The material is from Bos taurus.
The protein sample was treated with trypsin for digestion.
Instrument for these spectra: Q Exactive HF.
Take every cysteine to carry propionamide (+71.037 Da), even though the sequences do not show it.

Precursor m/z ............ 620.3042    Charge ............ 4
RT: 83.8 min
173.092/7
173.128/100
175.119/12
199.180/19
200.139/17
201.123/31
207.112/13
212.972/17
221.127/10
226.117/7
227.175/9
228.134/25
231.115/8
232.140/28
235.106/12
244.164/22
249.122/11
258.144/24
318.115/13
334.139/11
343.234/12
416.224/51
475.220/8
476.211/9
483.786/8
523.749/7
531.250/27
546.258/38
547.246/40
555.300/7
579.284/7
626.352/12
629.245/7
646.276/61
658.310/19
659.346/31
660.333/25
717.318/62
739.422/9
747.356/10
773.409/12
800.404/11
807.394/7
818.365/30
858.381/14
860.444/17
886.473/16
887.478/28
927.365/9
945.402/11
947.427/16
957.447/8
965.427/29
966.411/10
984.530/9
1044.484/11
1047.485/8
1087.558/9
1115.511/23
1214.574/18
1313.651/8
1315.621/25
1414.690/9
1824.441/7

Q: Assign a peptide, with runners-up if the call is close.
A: SLGISPFHEFAEVVFTAN(deam)DSGPR (prob. 0.99)

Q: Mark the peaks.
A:
- internal TA, 173.09
- a2, 173.13
- y1, 175.12
- b2, 201.12
- internal FT-CO, 221.13
- internal FT, 249.12
- b3, 258.14
- y4, 416.22
- y10-H2O++, 523.75
- y5, 531.25
- y6-NH3, 629.25
- y6, 646.28
- b12++, 658.31
- y7, 717.32
- y14-NH3++, 747.36
- y8, 818.37
- y9-H2O, 947.43
- y9, 965.43
- y10-NH3, 1047.49
- b12, 1315.62
- b13, 1414.69

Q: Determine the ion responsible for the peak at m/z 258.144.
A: Identity of m/z 258.144: b3 - the first 3 residues (SLG), charge 1+.

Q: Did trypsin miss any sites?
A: No, none.